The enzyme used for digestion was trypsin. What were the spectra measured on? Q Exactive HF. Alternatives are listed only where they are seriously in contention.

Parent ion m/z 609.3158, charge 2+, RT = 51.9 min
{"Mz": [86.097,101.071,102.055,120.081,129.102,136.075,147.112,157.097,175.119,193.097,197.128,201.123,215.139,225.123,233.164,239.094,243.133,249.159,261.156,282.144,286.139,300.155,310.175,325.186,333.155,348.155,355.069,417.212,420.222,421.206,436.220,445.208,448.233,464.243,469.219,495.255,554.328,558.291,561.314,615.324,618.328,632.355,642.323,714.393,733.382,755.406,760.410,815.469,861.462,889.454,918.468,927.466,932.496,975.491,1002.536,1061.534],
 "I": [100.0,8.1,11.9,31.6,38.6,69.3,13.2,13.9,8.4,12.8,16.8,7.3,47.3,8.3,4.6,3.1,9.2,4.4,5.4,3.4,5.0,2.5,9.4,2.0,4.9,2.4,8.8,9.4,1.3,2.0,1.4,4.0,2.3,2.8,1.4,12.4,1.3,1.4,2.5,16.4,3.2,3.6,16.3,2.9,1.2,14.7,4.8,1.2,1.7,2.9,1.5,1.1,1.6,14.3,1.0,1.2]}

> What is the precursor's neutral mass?
Take the m/z, subtract 1.00728, multiply what remains by 2, and you get 1216.617 Da.

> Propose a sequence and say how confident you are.
  GVEAFVPAWNK | very likely

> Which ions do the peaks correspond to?
immonium E = 102.055, immonium F = 120.081, a2 = 129.102, y1 = 147.112, b2 = 157.097, y2 = 261.156, int(VEA-18) = 282.144, b3 = 286.139, int(VEA) = 300.155, int(EAF) = 348.155, int(PAWN) = 469.219, y5 = 615.324, y6 = 714.393, y7 = 861.462, y8 = 932.496, y9 = 1061.534

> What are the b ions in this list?
b2 and b3.

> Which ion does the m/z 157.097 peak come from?
m/z 157.097 is b2: the first 2 residues (GV), charge 1+.

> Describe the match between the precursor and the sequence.
The error is -5.8 ppm, given a calculated m/z of 609.3193.

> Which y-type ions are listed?
y1, y2, y5, y6, y7, y8 and y9.